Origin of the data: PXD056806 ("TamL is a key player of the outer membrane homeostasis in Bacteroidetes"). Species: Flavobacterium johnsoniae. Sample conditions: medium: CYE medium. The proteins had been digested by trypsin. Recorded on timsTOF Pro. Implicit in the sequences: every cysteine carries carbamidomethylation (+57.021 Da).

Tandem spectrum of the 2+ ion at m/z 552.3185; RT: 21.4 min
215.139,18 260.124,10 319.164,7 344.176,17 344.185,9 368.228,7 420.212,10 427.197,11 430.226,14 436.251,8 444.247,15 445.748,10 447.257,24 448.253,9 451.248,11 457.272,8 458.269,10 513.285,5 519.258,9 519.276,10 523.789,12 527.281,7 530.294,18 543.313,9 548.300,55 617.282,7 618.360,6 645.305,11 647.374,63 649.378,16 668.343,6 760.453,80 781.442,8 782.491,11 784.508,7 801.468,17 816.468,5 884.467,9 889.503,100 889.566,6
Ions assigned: 319.164 -> y3 | 447.257 -> y4 | 548.300 -> y5 | 647.374 -> y6 | 760.453 -> y7 | 889.503 -> y8 | 215.139 -> b2 | 344.185 -> b3 | 457.272 -> b4 | 430.226 -> y4-NH3 | 530.294 -> y5-H2O | 436.251 -> y8-H2O^2 | 543.313 -> precursor-H2O^2 | 444.247 -> internal VTKD
Possible identities:
* TLEIVTKDGK [high]
PTMs: none
Monoisotopic mass: 1102.6234 Da
Mass error: -0.9 ppm
Explained intensity: 63%
Bonds covered: 6 of 9
Organism: Flavobacterium johnsoniae
Residues whose order the peaks leave open: T1-L2, D8-K10